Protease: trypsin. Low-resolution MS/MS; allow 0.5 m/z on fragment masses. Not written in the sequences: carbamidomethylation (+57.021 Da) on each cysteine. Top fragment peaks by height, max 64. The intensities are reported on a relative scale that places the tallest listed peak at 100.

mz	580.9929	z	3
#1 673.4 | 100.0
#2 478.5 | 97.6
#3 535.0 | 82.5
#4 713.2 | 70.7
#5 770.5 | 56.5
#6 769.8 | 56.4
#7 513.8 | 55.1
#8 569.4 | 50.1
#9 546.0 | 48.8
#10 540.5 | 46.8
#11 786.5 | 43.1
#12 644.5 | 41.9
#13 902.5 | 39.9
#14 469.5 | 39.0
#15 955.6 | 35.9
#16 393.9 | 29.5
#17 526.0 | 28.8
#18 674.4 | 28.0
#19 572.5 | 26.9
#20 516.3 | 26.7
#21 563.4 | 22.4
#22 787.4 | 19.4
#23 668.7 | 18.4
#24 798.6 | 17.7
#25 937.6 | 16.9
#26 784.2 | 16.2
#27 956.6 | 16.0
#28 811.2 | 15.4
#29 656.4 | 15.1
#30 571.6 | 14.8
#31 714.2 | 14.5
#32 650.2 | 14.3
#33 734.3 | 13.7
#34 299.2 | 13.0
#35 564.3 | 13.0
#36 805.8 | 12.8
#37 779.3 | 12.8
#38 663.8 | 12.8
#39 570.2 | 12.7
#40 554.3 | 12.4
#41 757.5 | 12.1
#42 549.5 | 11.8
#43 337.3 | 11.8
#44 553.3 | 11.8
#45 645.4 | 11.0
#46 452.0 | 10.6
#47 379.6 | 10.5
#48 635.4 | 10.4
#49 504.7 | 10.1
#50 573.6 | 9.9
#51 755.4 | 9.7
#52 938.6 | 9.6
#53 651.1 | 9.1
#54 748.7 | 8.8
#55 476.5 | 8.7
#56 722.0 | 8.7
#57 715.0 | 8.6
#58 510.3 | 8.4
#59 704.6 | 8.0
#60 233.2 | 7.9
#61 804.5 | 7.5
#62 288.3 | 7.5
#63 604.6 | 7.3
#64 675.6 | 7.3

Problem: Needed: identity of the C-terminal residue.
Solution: R (arginine).

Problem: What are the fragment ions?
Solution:
288.3  y2 +LR
516.3  y4 +DI
644.5  y5 +Q
757.5  y6 +L
955.6  y8 +PT
478.5  y8++
535.0  y9++ +L
722.0  y12++ +PNY
779.3  y13++ +N
299.2  b3 +IAN
510.3  b5 +PN
786.5  b7 +YL
393.9  b7++
549.5  b10++ +PTL
784.2  b14++
540.5  b10-H2O++
604.6  b11-H2O++
673.4  b6 or y11++
645.4  y5 isotope
787.4  b7 isotope
956.6  y8 isotope

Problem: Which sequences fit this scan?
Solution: IANPNYLPTLQDILR
How sure: 0.99

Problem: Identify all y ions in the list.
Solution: y2, y4, y5, y6, y8, y9, y12 and y13.

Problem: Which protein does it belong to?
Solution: Guanine nucleotide-binding protein subunit alpha (CGI_10011708, K1QAV0), residues 161 to 175.

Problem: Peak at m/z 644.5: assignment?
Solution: The peak at m/z 644.5 is assigned to y5, which represents the last 5 residues (QDILR), charge 1+.